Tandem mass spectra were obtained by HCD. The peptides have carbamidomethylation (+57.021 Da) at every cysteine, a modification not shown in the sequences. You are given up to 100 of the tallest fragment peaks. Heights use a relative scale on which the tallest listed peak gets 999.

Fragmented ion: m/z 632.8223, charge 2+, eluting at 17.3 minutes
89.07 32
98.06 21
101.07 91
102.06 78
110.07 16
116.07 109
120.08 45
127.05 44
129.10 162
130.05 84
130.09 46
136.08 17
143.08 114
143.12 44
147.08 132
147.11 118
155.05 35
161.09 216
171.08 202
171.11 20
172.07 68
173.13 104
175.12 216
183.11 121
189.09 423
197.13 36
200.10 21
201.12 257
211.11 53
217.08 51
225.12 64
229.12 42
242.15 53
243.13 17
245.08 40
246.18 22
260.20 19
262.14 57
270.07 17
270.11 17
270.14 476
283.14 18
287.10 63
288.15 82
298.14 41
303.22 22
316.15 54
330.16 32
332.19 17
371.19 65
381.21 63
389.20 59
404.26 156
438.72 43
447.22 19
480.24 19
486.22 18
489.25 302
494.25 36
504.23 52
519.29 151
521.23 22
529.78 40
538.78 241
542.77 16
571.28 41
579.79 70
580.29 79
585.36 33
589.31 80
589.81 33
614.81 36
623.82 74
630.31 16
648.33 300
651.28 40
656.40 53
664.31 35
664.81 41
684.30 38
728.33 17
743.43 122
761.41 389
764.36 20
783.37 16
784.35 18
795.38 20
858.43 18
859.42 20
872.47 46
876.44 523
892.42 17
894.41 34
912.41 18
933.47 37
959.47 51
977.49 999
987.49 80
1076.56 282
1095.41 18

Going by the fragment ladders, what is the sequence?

Neutral precursor mass: 1263.630 Da, from m/z 632.8223 at charge 2+.

y series from the C-terminal end, starting value H2O + H+ (19.018):
y1 175.12: +156.10 = R
y2 303.22: +128.10 = K
y3 404.26: +101.04 = T
y4 519.29: +115.03 = D
y5 648.33: +129.04 = E
y6 761.41: +113.08 = L/I
y7 876.44: +115.03 = D
y8 977.49: +101.05 = T
y9 1076.56: +99.07 = V
Final y -> MH+: 188.08 = perhaps G + M, or S + T (order unknown)

b series, N-terminal residue first, counted from a proton (1.007):
b2 189.09: +188.08 = perhaps S + T (order unknown)
b3 288.15: +99.06 = V
b4 389.20: +101.05 = T
b5 504.23: +115.03 = D

Putting the steps together: [188.08]VTDLEDTKR. This is not a full sequence. Read L as L or I.

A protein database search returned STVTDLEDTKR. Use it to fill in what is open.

ST weighs 188.080, for the gap of 188.08.
The peptide's calculated mass is 1263.631 Da.

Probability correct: 0.99
Fragment annotation:
977.49 y8
876.44 y7
270.14 b3-H2O
189.09 b2
761.41 y6
489.25 y8++
648.33 y5
1076.56 y9
201.12 int. TV
538.78 y9++
161.09 a2
175.12 y1
171.08 b2-H2O
404.26 y3
519.29 y4
183.11 int. TV-H2O
173.13 int. TV-CO
288.15 b3
589.31 y10++
102.06 imm(E)
623.82 parent-H2O++
371.19 b4-H2O
225.12 int. LE-H2O
381.21 y6++
389.20 b4
316.15 int. VTD
504.23 b5
959.47 y8-H2O
217.08 int. TD
438.72 y7++
229.12 int. DL
298.14 int. VTD-H2O
245.08 int. ED
529.78 y9-H2O++
330.16 int. TDL
303.22 y2
859.42 y7-NH3
480.24 y8-H2O++
486.22 b5-H2O
858.43 y7-H2O
243.13 int. LE